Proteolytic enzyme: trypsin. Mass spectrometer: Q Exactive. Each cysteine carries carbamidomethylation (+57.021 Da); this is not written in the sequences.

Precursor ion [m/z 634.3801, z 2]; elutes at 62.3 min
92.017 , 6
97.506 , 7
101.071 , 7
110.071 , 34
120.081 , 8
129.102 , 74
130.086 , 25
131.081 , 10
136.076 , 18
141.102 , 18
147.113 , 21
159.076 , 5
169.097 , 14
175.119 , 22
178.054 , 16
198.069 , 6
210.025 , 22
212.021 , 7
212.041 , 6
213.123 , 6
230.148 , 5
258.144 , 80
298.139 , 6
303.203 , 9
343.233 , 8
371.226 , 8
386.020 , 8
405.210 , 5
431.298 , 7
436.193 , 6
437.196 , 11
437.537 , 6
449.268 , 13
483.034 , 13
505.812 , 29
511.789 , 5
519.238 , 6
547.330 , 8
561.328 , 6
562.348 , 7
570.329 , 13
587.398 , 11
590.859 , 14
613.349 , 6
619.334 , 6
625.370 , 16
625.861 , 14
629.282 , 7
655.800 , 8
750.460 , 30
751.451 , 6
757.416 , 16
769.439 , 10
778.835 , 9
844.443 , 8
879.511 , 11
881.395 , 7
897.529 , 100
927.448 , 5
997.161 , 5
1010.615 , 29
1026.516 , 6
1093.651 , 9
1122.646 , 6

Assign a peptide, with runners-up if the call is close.
SGLIFYRKGVK (0.99)

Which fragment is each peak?
120.081 = F immonium | 129.102 = y1-H2O | 130.086 = y1-NH3 | 136.076 = Y immonium | 147.113 = y1 | 230.148 = a3 | 258.144 = b3 | 303.203 = y3 | 343.233 = a4 | 371.226 = b4 | 431.298 = y4 | 449.268 = y7(2+) | 505.812 = y8(2+) | 511.789 = b9(2+) | 561.328 = b10(2+) | 562.348 = y9(2+) | 587.398 = y5 | 590.859 = y10(2+) | 625.370 = p-H2O(2+) | 625.861 = p-NH3(2+) | 750.460 = y6 | 897.529 = y7 | 1010.615 = y8

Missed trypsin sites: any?
2: after R7 and K8.

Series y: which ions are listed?
y1, y3, y4, y5, y6, y7, y8, y9 and y10.

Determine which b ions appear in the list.
b3, b4, b9 and b10.

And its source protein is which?
Serine hydroxymethyltransferase, mitochondrial (SHMT2, P34897, Homo sapiens), residues 287 to 297.